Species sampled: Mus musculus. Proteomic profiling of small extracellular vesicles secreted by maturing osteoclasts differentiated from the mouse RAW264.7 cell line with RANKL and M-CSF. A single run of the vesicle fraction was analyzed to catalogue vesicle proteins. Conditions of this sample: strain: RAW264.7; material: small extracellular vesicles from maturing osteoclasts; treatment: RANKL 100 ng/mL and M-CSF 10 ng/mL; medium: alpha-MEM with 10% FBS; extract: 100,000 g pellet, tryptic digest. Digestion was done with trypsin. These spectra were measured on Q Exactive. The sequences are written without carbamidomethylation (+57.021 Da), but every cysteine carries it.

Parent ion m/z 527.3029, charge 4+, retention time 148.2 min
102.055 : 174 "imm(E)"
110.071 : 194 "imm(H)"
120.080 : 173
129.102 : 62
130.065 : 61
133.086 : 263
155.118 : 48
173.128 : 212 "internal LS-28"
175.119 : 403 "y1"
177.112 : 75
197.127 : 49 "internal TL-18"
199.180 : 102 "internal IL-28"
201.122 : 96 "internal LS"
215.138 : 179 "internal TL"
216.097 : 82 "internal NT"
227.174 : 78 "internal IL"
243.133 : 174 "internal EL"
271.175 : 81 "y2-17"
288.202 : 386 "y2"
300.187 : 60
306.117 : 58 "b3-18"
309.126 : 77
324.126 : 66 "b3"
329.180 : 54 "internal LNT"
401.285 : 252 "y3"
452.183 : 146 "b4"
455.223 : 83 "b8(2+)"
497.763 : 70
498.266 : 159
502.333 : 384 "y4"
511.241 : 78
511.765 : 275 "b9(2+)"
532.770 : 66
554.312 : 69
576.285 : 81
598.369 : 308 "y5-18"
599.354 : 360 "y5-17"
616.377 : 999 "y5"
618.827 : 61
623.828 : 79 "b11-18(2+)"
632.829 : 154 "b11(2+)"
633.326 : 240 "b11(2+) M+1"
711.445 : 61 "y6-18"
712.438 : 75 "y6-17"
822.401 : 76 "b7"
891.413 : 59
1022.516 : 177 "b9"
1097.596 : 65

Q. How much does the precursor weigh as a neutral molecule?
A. With 1.00728 as the proton mass, (m/z − 1.00728) × 4 = 2105.182 Da.

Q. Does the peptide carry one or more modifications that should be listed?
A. No, none to report.

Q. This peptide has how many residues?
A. Residues: 18.

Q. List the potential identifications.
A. GEHQKELSILELLNTLLR (confidence 0.99)

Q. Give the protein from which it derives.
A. Myb-binding protein 1A (Mybbp1a, Q7TPV4), residues 1074 to 1091.

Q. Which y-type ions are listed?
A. y1, y2, y3, y4 and y5.